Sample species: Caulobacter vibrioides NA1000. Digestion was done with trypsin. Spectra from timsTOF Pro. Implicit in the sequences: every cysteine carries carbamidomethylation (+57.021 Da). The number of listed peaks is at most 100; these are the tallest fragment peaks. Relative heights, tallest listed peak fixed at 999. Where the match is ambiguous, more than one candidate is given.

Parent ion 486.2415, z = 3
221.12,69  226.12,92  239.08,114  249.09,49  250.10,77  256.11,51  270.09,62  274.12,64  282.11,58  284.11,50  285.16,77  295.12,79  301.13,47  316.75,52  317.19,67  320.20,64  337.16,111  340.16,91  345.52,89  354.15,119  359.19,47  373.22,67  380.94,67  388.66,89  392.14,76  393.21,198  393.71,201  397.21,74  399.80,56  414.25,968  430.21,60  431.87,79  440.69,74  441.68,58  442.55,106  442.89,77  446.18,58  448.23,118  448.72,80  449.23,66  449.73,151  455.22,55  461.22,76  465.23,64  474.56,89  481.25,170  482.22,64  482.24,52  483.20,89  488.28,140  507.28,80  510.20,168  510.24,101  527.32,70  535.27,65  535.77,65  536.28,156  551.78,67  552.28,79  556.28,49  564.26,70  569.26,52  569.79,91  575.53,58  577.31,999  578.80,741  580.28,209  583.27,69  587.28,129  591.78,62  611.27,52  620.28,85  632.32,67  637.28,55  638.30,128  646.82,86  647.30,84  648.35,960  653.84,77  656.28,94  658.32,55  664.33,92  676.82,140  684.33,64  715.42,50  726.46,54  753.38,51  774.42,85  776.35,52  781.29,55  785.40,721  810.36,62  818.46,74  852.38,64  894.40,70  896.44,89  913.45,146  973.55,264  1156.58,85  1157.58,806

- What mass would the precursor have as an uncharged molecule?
  From (m/z − 1.00728) × 3 we get 1455.703 Da.

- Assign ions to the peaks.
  {"577.31": "y5", "414.25": "y4", "648.35": "y6", "578.80": "y11++", "785.40": "y7", "393.71": "y7++ isotope", "393.21": "y7++", "913.45": "y8", "337.16": "int(QHA)", "569.79": "y11-H2O++", "896.44": "y8-NH3", "1156.58": "y11", "448.72": "y8-NH3++", "285.16": "int(GVQ)", "397.21": "y4-NH3", "317.19": "y3", "535.27": "y10++", "535.77": "y10++ isotope", "274.12": "int(WS)", "430.21": "int(WSGV)", "256.11": "int(WS-H2O)", "284.11": "b2-NH3", "301.13": "b2"}

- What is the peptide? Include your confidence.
  1) NWSGVQHAYPAAR (prob. 99%)

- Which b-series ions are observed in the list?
  b2.